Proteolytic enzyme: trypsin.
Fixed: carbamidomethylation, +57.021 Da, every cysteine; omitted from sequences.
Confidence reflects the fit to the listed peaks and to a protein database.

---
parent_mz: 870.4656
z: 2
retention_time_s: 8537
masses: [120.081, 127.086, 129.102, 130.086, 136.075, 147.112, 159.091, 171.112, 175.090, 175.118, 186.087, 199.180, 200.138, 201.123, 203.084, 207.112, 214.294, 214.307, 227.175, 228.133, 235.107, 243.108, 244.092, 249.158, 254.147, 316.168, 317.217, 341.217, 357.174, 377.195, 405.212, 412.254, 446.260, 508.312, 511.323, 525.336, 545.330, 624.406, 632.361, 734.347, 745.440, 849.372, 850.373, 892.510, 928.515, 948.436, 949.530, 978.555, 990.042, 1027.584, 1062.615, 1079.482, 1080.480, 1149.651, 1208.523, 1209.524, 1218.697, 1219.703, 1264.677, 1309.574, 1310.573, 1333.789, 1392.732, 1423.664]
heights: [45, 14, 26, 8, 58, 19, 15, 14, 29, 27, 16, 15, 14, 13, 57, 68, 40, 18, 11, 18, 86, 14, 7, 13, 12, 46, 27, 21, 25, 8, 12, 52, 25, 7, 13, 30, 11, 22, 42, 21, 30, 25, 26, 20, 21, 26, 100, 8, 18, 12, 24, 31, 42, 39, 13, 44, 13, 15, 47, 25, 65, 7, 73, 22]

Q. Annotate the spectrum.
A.
120.08: imm(F)
129.10: y1-H2O+
130.09: y1-NH3+
136.08: imm(Y)
147.11: y1+
171.11: internal IG
201.12: internal SL
207.11: a2+
235.11: b2+
244.09: internal GAD
317.22: y3+
357.17: internal IGAD
405.21: b4+
446.26: y4+
545.33: y5+
632.36: y6+
745.44: y7+
892.51: y8+
949.53: y9+
1062.62: y10+
1149.65: y11+
1264.68: y12+
1392.73: y14+

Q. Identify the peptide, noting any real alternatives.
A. AYIGADSLGFLSVEGLK, near certain, 99%
Probably mixed in: AMLLTEMVDEEVAMR (2+, m/z 869.42): y1+ 175.12, b2+ 203.08, b3+ 316.17, y3+ 377.20, y6+ 734.35, y7+ 849.37, y8+ 948.44, y9+ 1079.48, y10+ 1208.52, y11+ 1309.57